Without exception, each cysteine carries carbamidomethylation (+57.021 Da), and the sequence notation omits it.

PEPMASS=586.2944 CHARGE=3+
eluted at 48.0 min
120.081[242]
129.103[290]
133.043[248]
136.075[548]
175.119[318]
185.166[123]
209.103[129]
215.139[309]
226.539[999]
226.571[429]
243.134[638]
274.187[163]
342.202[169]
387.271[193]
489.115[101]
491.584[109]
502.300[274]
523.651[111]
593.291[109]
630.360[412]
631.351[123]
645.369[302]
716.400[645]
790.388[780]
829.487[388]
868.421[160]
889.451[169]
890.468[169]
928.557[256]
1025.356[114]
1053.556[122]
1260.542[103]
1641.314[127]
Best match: VKENFSYVCQDIVR
ID confidence: 0.99
Chemical formula: C77H121N21O24S; Calculated monoisotopic mass: 1755.8614 Da; Error: -0.0 ppm; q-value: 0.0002
Interpreted peaks:
790.388,y6
136.075,imm Y
630.360,y5
175.119,y1
502.300,y4
133.043,imm C(cam)
120.081,imm F
387.271,y3
889.451,y7
274.187,y2
868.421,b7

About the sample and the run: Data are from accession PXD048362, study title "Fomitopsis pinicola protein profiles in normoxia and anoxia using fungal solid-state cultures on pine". Species of origin: Fomitopsis pinicola. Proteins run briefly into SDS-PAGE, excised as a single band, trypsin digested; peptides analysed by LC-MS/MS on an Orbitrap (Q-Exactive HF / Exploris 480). Enzymatic digestion was performed using trypsin. Mass spectrometer used: Orbitrap Exploris 480.